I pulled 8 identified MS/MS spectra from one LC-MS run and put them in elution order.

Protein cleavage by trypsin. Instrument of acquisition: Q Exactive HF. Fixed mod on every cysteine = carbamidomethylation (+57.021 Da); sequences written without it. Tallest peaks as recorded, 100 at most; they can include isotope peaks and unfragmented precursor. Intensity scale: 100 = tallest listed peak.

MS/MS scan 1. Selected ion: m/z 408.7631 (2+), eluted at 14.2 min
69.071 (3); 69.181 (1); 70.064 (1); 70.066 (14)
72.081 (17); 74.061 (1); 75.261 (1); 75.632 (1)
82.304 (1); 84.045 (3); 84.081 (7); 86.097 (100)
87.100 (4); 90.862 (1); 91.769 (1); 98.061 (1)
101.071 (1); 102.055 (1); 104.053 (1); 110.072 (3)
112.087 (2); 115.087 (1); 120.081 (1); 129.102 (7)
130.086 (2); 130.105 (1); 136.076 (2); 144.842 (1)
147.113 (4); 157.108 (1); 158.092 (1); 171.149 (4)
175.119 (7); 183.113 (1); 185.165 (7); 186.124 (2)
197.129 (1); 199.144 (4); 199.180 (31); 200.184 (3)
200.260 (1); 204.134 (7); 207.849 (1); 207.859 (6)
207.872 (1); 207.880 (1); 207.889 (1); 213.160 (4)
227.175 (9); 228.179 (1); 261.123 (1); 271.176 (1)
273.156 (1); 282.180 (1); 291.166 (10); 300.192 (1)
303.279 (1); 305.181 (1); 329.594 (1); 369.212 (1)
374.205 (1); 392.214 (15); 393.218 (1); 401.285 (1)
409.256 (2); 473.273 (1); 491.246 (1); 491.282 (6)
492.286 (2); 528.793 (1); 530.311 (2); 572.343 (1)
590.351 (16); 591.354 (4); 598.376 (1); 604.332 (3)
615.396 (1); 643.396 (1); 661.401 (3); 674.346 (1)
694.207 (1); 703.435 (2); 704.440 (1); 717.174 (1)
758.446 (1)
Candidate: IIVVTSGK (0.99)
Modifications: none; Mass error: -0.0 ppm
Peaks accounted for: V immonium 72.081 | T immonium 74.061 | K-NH3 immonium 84.081 | L/I immonium 86.097 | L/I immonium isotope 87.100 | y1-H2O 129.102 | y1-NH3 130.086 | y1-H2O isotope 130.105 | y1 147.113 | int VV-CO 171.149 | int IV-CO 185.165 | y2-H2O 186.124 | int VV 199.144 | a2 199.180 | a2 isotope 200.184 | y2 204.134 | int IV 213.160 | b2 227.175 | b2 isotope 228.179 | y3-H2O 273.156 | int VVT-H2O 282.180 | y3 291.166 | int VVT 300.192 | y4-H2O 374.205 | y4 392.214 | y4 isotope 393.218 | y5-H2O 473.273 | y5 491.282 | y5 isotope 492.286 | y6-H2O 572.343 | y6 590.351 | y6 isotope 591.354 | y7 703.435 | y7 isotope 704.440

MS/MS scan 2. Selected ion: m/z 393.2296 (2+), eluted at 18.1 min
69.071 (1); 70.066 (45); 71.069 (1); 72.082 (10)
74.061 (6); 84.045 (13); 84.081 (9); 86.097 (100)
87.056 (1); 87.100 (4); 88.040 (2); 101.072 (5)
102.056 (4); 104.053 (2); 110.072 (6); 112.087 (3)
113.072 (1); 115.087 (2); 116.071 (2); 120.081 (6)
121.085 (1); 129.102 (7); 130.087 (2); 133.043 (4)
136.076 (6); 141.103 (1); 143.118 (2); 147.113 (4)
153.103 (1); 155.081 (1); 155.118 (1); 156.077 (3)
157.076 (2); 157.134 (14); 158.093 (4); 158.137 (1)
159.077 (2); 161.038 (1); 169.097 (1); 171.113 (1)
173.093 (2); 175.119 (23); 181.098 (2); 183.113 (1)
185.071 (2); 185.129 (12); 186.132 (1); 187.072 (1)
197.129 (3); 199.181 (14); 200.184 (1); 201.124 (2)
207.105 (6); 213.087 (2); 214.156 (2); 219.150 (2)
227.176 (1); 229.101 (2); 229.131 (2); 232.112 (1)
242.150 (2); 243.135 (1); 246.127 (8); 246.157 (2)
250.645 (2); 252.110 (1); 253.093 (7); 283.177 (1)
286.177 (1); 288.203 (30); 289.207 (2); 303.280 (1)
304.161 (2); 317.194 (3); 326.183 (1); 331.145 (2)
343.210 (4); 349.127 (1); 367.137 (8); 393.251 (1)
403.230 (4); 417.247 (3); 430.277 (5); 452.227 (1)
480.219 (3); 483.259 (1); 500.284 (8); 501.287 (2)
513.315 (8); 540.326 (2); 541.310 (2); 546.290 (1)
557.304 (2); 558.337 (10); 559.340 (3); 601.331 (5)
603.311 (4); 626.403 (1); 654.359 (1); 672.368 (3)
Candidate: LATPDLR (0.99)
Modifications: none; Mass error: +0.4 ppm
Peaks accounted for: P immonium 70.066 | P immonium isotope 71.069 | T immonium 74.061 | L/I immonium 86.097 | L/I immonium isotope 87.100 | D immonium 88.040 | R-NH3 immonium 112.087 | int AT-H2O 155.081 | a2 157.134 | y1-NH3 158.093 | a2 isotope 158.137 | int AT 173.093 | y1 175.119 | b2 185.129 | b2 isotope 186.132 | int PD 213.087 | y4 2+ 250.645 | b3 286.177 | y2 288.203 | y2 isotope 289.207 | y3 403.230 | y4-NH3 483.259 | y4 500.284 | y4 isotope 501.287 | y5 601.331 | y6-H2O 654.359 | y6 672.368

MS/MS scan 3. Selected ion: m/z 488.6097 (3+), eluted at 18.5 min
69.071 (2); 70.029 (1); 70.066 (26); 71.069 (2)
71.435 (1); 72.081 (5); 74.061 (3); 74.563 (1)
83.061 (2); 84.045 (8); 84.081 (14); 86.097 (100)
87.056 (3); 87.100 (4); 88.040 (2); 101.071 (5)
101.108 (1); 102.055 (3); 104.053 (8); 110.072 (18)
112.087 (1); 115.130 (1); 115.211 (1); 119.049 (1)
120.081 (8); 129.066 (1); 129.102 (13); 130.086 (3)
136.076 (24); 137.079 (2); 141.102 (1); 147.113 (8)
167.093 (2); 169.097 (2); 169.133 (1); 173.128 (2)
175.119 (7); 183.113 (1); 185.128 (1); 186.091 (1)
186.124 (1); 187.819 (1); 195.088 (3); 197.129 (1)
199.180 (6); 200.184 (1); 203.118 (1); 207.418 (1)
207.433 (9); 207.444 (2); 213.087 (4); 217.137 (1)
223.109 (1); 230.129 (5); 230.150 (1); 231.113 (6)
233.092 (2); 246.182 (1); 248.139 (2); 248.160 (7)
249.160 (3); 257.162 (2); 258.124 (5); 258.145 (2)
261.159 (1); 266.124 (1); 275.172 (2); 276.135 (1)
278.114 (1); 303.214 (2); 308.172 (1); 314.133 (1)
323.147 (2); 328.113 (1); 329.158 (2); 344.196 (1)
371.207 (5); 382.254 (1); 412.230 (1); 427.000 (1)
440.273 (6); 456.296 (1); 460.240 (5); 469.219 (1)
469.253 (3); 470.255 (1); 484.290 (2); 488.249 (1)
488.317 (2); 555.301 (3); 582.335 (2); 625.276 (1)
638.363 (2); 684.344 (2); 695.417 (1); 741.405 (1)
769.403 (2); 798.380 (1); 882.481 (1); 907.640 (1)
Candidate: LDGRPVMIIGHQK (0.99)
Modifications: none; Mass error: -0.4 ppm
Peaks accounted for: P immonium 70.066 | P immonium isotope 71.069 | V immonium 72.081 | y1 2+ 74.061 | y1 2+ isotope 74.563 | Q-NH3 immonium 84.045 | K-NH3 immonium 84.081 | L/I immonium 86.097 | L/I immonium isotope 87.100 | D immonium 88.040 | Q immonium 101.071 | K immonium 101.108 | M immonium 104.053 | H immonium 110.072 | R-NH3 immonium 112.087 | y1-H2O 129.102 | y1-NH3 130.086 | y1 147.113 | int GH-CO 167.093 | int PV-CO 169.133 | int GH 195.088 | int PV 197.129 | y2-H2O 257.162 | a3 258.145 | int HQ 266.124 | y2 275.172 | int IGH 308.172 | int GHQ 323.147 | int DGR 329.158 | y3 412.230 | y4 469.253 | y4 isotope 470.255 | y5 582.335 | b6 638.363 | y6 695.417 | a7 741.405 | b7 769.403 | b8 882.481

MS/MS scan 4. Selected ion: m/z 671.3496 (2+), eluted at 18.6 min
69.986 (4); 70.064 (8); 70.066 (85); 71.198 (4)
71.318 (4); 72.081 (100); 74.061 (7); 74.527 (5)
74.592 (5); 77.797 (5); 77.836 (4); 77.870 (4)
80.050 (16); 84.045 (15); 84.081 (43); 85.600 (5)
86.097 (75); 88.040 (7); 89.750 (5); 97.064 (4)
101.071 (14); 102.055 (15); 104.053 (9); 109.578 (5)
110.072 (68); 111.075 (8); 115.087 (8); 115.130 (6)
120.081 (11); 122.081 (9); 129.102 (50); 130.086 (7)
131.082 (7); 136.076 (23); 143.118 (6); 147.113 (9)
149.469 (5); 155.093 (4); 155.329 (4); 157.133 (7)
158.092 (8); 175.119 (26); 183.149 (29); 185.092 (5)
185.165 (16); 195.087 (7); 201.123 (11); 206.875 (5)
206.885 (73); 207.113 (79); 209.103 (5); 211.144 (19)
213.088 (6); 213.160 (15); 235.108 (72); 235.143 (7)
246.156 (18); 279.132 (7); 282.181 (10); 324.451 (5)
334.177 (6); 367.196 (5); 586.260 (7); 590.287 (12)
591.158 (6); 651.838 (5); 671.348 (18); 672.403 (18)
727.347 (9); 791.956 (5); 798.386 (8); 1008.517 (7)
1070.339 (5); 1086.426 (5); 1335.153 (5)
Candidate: SFVPLAHTNEAR (0.99)
Modifications: none; Mass error: +0.7 ppm
Peaks accounted for: P immonium 70.066 | V immonium 72.081 | T immonium 74.061 | E-H2O immonium 84.045 | L/I immonium 86.097 | E immonium 102.055 | H immonium 110.072 | H immonium isotope 111.075 | F immonium 120.081 | y1-NH3 158.092 | y1 175.119 | int PL-CO 183.149 | a2 207.113 | int AH 209.103 | int PL 211.144 | b2 235.108 | y2 246.156 | int PLA 282.181 | b3 334.177 | y5 590.287 | precursor 2+ 671.348 | y6 727.347 | y7 798.386 | y9 1008.517

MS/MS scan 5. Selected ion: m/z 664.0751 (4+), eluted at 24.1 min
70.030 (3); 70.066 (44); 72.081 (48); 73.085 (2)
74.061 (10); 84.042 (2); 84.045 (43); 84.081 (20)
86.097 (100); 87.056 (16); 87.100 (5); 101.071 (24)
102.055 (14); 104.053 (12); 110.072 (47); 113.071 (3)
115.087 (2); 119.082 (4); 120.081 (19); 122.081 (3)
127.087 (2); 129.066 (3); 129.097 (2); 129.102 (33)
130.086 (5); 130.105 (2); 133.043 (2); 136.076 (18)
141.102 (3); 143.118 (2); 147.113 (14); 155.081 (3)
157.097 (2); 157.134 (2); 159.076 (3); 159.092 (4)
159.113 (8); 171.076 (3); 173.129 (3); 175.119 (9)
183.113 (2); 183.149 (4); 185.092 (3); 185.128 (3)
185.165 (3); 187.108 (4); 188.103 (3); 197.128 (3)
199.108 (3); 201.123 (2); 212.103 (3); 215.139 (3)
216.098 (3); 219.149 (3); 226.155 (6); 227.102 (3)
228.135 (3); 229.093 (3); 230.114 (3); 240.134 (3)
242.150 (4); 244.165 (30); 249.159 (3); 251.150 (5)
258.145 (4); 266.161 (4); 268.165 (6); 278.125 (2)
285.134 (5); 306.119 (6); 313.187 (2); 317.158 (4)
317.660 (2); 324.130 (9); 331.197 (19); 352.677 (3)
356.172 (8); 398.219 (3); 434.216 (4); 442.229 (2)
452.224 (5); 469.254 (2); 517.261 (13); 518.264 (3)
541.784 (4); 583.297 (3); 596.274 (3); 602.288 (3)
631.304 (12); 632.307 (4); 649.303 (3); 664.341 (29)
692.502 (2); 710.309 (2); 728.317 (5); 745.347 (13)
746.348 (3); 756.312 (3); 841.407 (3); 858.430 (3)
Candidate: EGHKGSMASVAFHLNTQLNNGESPK (0.90)
Modifications: none; Mass error: -0.1 ppm
Peaks accounted for: P immonium 70.066 | V immonium 72.081 | V immonium isotope 73.085 | y1 2+ 74.061 | E-H2O immonium 84.045 | K-NH3 immonium 84.081 | L/I immonium 86.097 | N immonium 87.056 | L/I immonium isotope 87.100 | Q immonium 101.071 | a1 102.055 | M immonium 104.053 | H immonium 110.072 | F immonium 120.081 | y1-H2O 129.102 | y1-NH3 130.086 | y1-H2O isotope 130.105 | y1 147.113 | y3-H2O 2+ 157.097 | a2 159.076 | int SV-CO 159.113 | int SP 185.092 | int SV 187.108 | int NT-CO 188.103 | int TQ-H2O 212.103 | int NT 216.098 | y2-H2O 226.155 | int LN 228.135 | int NN 229.093 | int TQ 230.114 | int ASV-H2O 240.134 | int QL 242.150 | y2 244.165 | int HL 251.150 | int ASV 258.145 | int HK 266.161 | int FH 285.134 | b3-H2O 306.119 | y3-H2O 313.187 | b3 324.130 | y3 331.197 | int AFH 356.172 | int FHL 398.219 | b4-H2O 434.216 | y4-H2O 442.229 | b4 452.224 | int AFHL 469.254 | y5 517.261 | y5 isotope 518.264 | y22 4+ 583.297 | b6 596.274 | y6 631.304 | y6 isotope 632.307 | y7-NH3 728.317 | y7 745.347 | y7 isotope 746.348 | y8-NH3 841.407 | y8 858.430

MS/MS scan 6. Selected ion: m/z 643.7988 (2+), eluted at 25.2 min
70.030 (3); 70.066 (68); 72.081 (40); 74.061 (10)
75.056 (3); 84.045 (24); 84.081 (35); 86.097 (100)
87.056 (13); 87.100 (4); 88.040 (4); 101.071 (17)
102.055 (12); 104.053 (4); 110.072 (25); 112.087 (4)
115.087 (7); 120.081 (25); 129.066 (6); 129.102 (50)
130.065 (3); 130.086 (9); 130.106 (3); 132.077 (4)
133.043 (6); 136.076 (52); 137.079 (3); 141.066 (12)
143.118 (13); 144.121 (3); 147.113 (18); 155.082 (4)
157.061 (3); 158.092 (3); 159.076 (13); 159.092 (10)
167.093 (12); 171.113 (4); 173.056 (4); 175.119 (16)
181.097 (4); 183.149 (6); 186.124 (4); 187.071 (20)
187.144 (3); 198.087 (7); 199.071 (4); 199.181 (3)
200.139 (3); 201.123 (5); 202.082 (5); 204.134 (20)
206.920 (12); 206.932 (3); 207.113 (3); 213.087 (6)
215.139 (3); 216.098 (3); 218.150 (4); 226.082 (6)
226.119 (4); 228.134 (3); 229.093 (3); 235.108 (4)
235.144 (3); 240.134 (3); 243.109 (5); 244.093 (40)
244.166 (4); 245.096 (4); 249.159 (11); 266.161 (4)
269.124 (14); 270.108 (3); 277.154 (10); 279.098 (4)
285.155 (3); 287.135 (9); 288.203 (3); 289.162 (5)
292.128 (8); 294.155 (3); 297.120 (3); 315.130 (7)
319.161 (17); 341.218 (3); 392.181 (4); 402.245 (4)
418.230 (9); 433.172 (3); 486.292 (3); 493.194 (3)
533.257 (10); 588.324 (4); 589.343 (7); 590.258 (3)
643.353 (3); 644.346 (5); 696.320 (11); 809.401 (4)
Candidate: ADGAYLYDVDGK (0.99)
Modifications: none; Mass error: +0.3 ppm
Peaks accounted for: V immonium 72.081 | K-NH3 immonium 84.081 | L/I immonium 86.097 | L/I immonium isotope 87.100 | D immonium 88.040 | y1-H2O 129.102 | y1-NH3 130.086 | y1-H2O isotope 130.106 | Y immonium 136.076 | Y immonium isotope 137.079 | y1 147.113 | a2 159.076 | y2-H2O 186.124 | b2 187.071 | y2 204.134 | a3 216.098 | b3-H2O 226.082 | b3 244.093 | b3 isotope 245.096 | a4 287.135 | int GAY 292.128 | b4-H2O 297.120 | b4 315.130 | y3 319.161 | int LYD 392.181 | y4 418.230 | int YDVD 493.194 | y5 533.257 | y6 696.320 | y7 809.401
Apparently also in the isolation window: GINQGQVWIGGR [z=2] - b2 171.113 | y1 175.119 | b3 285.155 | y3 289.162 | y4 402.245 | y5 588.324

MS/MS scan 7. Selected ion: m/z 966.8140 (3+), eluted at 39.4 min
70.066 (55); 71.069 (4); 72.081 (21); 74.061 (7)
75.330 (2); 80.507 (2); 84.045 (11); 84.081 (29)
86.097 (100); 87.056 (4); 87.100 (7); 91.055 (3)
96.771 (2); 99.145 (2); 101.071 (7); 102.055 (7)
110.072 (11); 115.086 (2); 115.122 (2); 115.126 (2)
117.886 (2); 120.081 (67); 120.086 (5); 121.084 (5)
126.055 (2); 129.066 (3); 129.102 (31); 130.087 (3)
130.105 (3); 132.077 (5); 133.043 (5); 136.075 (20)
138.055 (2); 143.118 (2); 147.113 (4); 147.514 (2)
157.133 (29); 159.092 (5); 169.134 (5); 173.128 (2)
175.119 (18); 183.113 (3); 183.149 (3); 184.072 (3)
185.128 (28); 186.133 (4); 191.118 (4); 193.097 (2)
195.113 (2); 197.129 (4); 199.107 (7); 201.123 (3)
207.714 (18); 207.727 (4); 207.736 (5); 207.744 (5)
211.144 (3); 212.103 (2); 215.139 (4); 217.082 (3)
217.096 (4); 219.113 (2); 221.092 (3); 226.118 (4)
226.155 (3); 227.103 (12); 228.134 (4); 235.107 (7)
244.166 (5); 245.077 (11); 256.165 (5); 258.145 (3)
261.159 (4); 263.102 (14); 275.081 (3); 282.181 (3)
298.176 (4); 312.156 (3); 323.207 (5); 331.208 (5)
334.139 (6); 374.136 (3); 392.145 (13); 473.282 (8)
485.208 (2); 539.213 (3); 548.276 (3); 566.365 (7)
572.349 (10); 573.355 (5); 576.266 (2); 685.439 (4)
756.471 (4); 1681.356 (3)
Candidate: LAFDEFDELAGDRAYADDKAIVGGIAR (0.90)
Modifications: none; Mass error: +0.2 ppm
Peaks accounted for: V immonium 72.081 | E-H2O immonium 84.045 | K-NH3 immonium 84.081 | L/I immonium 86.097 | L/I immonium isotope 87.100 | int AG-CO 101.071 | E immonium 102.055 | F immonium 120.081 | F immonium isotope 121.084 | int AG 129.066 | Y immonium 136.075 | a2 157.133 | y1 175.119 | b2 185.128 | b2 isotope 186.133 | int AF-CO 191.118 | int DE-CO 217.082 | int AF 219.113 | int GGI 228.134 | int AY 235.107 | int DE 245.077 | int FD 263.102 | int AFD 334.139 | int FDE-H2O 374.136 | int FDE 392.145 | y5 473.282 | int FDEF 539.213 | y6 572.349 | y6 isotope 573.355 | b5 576.266 | y7 685.439 | y8 756.471

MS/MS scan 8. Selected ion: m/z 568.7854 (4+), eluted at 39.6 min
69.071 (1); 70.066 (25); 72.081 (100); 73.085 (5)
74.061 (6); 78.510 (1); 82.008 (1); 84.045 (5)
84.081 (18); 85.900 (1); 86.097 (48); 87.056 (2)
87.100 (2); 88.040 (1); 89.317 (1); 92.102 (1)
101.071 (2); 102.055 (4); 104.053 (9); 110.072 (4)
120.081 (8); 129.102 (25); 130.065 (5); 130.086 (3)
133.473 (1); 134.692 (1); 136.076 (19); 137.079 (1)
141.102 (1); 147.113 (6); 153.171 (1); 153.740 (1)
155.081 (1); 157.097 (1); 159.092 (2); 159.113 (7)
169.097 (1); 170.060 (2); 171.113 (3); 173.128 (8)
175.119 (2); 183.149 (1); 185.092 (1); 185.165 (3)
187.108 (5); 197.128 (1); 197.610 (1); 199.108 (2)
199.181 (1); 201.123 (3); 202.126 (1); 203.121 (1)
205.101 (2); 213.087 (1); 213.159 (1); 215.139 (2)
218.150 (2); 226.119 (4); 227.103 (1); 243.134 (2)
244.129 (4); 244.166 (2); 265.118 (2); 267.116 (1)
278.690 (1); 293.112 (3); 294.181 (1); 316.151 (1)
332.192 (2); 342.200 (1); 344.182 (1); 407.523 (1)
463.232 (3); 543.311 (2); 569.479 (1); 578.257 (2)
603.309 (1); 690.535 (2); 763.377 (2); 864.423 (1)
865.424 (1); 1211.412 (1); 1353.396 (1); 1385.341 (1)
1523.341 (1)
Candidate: VSLDKVIETMYETGKDMNAK (0.90)
Modifications: none; Mass error: -0.1 ppm
Peaks accounted for: V immonium 72.081 | V immonium isotope 73.085 | y1 2+ 74.061 | E-H2O immonium 84.045 | K-NH3 immonium 84.081 | L/I immonium 86.097 | N immonium 87.056 | L/I immonium isotope 87.100 | D immonium 88.040 | E immonium 102.055 | M immonium 104.053 | y1-H2O 129.102 | y1-NH3 130.086 | Y immonium 136.076 | Y immonium isotope 137.079 | y1 147.113 | a2 159.113 | b2-H2O 169.097 | int VI-CO 185.165 | b2 187.108 | y2-NH3 201.123 | y2-NH3 isotope 202.126 | int VI 213.159 | int IE-CO 215.139 | y2 218.150 | int IE 243.134 | int DK 244.129 | int YE-CO 265.118 | int YE 293.112 | int SLD 316.151 | y3 332.192 | int VIE 342.200 | int IET 344.182 | y4 463.232 | b5 543.311 | y5 578.257 | y7 763.377 | y8 864.423 | y8 isotope 865.424